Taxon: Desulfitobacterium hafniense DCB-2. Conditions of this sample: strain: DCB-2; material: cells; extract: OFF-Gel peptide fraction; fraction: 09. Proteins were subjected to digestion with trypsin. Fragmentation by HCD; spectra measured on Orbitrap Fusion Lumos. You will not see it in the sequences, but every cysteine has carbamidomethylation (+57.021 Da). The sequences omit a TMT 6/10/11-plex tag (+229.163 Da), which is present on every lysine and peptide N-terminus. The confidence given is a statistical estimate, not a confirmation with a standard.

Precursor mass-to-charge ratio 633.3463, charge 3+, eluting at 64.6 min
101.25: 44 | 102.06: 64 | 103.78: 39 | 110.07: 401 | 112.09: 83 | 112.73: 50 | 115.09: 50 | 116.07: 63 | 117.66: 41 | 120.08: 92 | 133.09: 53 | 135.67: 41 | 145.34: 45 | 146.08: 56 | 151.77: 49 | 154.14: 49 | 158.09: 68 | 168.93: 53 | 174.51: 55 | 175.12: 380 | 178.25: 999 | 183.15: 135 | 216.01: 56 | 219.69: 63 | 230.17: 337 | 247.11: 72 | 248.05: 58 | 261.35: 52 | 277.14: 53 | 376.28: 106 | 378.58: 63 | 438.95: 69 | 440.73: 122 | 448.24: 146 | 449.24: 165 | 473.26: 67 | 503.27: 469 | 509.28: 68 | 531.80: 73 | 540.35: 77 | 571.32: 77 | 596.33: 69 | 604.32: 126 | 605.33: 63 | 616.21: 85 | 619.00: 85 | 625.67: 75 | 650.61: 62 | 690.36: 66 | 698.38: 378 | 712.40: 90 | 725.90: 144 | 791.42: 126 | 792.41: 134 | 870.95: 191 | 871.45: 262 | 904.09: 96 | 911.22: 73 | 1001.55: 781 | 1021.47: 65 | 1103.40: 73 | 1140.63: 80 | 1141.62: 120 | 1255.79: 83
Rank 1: SADTHRPITIECLR
Confidence: secure
PTMs: only the fixed ones | Monoisotopic mass: 1897.0043 Da | Mass error: +6.7 ppm | Share of listed intensity explained: 47% | Backbone bonds with an ion: 7 of 13 | Protein match: RNA methyltransferase, TrmA family (Dhaf_1583, B8FPA8) | Residues: 15-28 | Order taken from the database: S1-D3, H5-R6, P7-I8, I10-E11, C12-L13
Annotated peaks: imm. E at 102.06; imm. H at 110.07; imm. R-NH3 at 112.09; y1-NH3 at 158.09; y1 at 175.12; intact tag at 230.17; b6-NH3^2+ at 440.73; y3 at 448.24; b6^2+ at 449.24; b3 at 503.27; b4 at 604.32; y5 at 690.36; y11^2+ at 698.38; b11^2+ at 725.90; y6 at 791.42; y8 at 1001.55; y9-NH3 at 1140.63